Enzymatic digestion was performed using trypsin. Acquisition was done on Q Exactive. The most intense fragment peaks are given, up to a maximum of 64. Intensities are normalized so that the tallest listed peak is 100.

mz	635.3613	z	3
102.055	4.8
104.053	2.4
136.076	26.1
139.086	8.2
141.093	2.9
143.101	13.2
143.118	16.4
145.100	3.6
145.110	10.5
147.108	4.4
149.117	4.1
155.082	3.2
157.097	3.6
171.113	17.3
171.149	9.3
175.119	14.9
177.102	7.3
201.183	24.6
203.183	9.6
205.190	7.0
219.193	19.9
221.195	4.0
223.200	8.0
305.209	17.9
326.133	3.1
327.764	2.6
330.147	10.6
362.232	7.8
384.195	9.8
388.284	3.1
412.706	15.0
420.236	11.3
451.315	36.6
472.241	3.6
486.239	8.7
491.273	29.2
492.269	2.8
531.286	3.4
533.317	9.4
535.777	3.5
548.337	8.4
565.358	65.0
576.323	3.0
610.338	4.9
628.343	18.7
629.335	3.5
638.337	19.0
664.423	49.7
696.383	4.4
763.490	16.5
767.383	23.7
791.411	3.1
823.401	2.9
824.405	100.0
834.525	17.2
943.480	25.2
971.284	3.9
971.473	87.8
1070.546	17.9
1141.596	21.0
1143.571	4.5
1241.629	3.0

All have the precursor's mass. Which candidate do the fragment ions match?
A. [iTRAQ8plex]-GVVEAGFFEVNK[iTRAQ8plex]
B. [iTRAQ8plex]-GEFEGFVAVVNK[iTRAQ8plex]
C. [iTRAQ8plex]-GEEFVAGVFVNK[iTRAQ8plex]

Answer: B
Matched b and y ions stand at 4 for A, 12 for B and 6 for C.

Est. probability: 0.99
Annotation: b(5) 824.405; b(6) 971.473; y(2) 565.358; y(3) 664.423; y(1) 451.315; b(2) 491.273; a(6) 943.480; b(4) 767.383; b(3) 638.337; intact tag 305.209; b(7) 1070.546; int VA 171.113; y(5) 834.525; y(4) 763.490; int VA-CO 143.118; y(2)-NH3 548.337; b(1) 362.232; a(3) 610.338; imm E 102.055